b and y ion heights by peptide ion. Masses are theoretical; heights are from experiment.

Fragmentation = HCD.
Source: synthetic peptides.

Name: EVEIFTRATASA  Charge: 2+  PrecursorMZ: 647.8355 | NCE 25
824.43	100 "y8"
1066.55	57 "y10"
177.09	48 "y2"
358.16	43 "b3"
937.51	37 "y9"
229.12	34 "b2"
677.36	31 "y7"
576.31	18 "y6"
1118.58	17 "b10"
1047.55	12 "b9"
471.24	10 "b4"

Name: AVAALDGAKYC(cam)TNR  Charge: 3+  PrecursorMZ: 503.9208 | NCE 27
670.32	100 "y12++"
542.75	37 "y9++"
599.29	29 "y10++"
634.81	23 "y11++"
171.11	17 "b2"
485.23	14 "y8++"
242.15	8 "b3"
713.30	7 "y5"
1084.48	6 "y9"
313.19	3 "b4"
841.40	3 "y6"
969.46	3 "y8"
175.12	2 "y1"
550.24	2 "y4"
912.44	2 "y7"
421.20	1 "y6++"

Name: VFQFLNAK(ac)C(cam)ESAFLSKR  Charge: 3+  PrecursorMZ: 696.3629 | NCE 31
856.94	100 "y14++"
1097.54	88 "y9"
726.87	87 "y12++"
783.41	60 "y13++"
375.20	47 "b3"
247.14	40 "b2"
669.85	40 "y11++"
808.47	40 "y7"
634.33	38 "y10++"
937.51	36 "y8"
390.25	34 "y3"
920.97	34 "y15++"
1267.65	34 "y10"
650.40	27 "y5"
175.12	22 "y1"
721.44	22 "y6"
503.33	21 "y4"
1338.68	19 "y11"
994.51	15 "y16++"
1452.73	15 "y12"
549.27	10 "y9++"
522.27	8 "b4"
303.21	5 "y2"
635.36	4 "b5"

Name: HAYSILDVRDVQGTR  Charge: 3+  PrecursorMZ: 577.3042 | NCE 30
465.76	100 "y8++"
761.40	55 "y13++"
796.92	40 "y14++"
209.10	30 "b2"
800.39	17 "b7"
679.87	11 "y12++"
372.17	5 "b3"
560.32	5 "y5"
175.12	4 "y1"
572.28	4 "b5"
675.34	3 "y6"
523.27	2 "y9++"
636.36	2 "y11++"

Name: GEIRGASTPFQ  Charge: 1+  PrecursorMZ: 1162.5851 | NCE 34
976.52	100 "y9"
391.20	75 "y3"
456.26	36 "b4"
294.14	20 "y2"
492.25	16 "y4"
147.08	13 "y1"
1016.52	13 "b10"
772.39	12 "b8"
187.07	9 "b2"
300.16	8 "b3"
513.28	7 "b5"

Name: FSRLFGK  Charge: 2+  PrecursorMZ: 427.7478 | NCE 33
707.42	100 "y6"
708.38	91 "b6"
391.21	59 "b3"
204.13	56 "y2"
651.36	56 "b5"
147.11	47 "y1"
504.29	32 "b4"
620.39	20 "y5"
351.20	19 "y3"
354.21	12 "y6++"
464.29	7 "y4"
235.11	6 "b2"

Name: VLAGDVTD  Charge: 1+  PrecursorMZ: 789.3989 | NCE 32
213.16	100 "b2"
456.25	97 "b5"
235.09	57 "y2"
284.20	24 "b3"
555.31	17 "b6"
577.25	9 "y6"
341.22	7 "b4"
656.36	6 "b7"
690.33	6 "y7"
334.16	5 "y3"
506.21	4 "y5"